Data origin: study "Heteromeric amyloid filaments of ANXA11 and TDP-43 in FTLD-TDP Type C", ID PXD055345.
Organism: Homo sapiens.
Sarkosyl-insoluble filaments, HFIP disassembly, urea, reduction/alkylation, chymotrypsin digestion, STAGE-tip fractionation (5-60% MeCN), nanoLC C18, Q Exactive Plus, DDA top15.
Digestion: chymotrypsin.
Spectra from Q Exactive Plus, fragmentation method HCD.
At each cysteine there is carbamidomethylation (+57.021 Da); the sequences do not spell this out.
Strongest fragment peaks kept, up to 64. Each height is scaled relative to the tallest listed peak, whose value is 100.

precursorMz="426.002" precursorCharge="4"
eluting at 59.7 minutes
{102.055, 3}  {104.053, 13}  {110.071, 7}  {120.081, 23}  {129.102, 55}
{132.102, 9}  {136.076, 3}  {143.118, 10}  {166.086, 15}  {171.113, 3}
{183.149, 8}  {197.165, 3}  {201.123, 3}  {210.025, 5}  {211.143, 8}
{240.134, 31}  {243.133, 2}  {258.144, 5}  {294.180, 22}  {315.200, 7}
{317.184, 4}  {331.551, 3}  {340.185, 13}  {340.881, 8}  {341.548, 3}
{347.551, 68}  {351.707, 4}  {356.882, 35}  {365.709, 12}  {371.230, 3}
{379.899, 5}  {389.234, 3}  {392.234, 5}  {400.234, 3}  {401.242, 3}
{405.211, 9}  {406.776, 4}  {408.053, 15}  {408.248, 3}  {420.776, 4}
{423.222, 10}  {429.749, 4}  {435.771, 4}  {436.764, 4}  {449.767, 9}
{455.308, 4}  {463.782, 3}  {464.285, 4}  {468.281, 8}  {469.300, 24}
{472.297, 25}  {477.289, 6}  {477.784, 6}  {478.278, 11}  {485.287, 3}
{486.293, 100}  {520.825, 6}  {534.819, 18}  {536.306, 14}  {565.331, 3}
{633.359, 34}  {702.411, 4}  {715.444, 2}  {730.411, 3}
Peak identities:
166.086: y1
294.180: y2
423.222: y3
536.306: y4
633.359: y5
317.184: y5^2
730.411: y6
365.709: y6^2
702.411: b6
351.707: b6^2
401.242: b7^2
429.749: b8^2
486.293: b9^2
534.819: b10^2
356.882: b10^3
389.234: b11^3
405.211: y3-H2O
392.234: b7-H2O^2
477.289: b9-H2O^2
477.784: b9-NH3^2
143.118: GL-CO internal
171.113: GL internal
183.149: LP-CO internal
211.143: LP internal
240.134: EK-H2O internal
243.133: LE internal
258.144: EK internal
340.185: PLE internal
371.230: LEK internal
468.281: PLEK internal
565.331: PPLEK internal
102.055: E immonium
104.053: M immonium
120.081: F immonium
Hits:
- MGRKTKVGLPPLEKF | 0.99
PTMs: none | Chemical formula: C78H133N21O19S | Share of listed intensity explained: 59% | Cleavages seen: 9 of 14 | Source protein: Trifunctional enzyme subunit beta, mitochondrial (HADHB, P55084) | Protein positions: 403-417 | Organism: Homo sapiens | Measured neutral mass: 1699.979 Da